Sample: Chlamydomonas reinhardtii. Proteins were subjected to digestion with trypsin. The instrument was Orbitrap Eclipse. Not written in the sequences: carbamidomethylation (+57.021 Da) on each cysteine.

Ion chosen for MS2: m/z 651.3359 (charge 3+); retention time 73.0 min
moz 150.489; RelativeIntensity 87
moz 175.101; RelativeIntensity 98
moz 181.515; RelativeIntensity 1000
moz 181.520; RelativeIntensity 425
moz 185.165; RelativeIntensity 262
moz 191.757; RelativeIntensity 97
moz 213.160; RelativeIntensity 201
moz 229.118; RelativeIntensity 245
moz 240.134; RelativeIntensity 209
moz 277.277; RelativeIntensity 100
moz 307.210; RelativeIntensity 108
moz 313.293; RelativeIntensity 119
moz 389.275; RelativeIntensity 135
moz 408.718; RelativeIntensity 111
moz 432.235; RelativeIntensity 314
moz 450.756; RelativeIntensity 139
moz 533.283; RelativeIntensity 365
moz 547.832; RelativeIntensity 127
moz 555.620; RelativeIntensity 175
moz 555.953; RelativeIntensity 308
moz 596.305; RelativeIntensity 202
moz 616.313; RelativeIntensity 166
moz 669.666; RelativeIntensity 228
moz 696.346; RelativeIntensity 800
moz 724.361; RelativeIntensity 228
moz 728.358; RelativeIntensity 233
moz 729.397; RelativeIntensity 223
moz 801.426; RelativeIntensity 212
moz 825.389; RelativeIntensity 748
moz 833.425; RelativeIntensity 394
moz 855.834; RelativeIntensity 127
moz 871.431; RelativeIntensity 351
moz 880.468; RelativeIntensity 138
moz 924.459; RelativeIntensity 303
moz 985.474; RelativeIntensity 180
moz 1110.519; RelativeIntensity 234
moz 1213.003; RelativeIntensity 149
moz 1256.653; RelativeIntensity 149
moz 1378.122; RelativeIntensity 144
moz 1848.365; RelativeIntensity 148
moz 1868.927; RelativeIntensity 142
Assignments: 432.235 [y3 +AWR], 533.283 [y4 +T], 696.346 [y5 +Y], 825.389 [y6 +E], 924.459 [y7 +V], 1110.519 [y9 +GE], 213.160 [b2 +LV], 616.313 [b6], 729.397 [b7 +I], 1256.653 [b12], 185.165 [a2]
Shortlist:
* LVSQGMILGEVEYTAWR: 99%
Mods: none; Molecular formula: C88H138N22O26S; Calculated monoisotopic mass: 1950.9873 Da; Precursor error: -0.7 ppm; Matched intensity: 37%; Cleavages seen: 9 of 16; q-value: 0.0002; Stretches of unproven order: L1-V2, S3-M6, G9-E10, A15-R17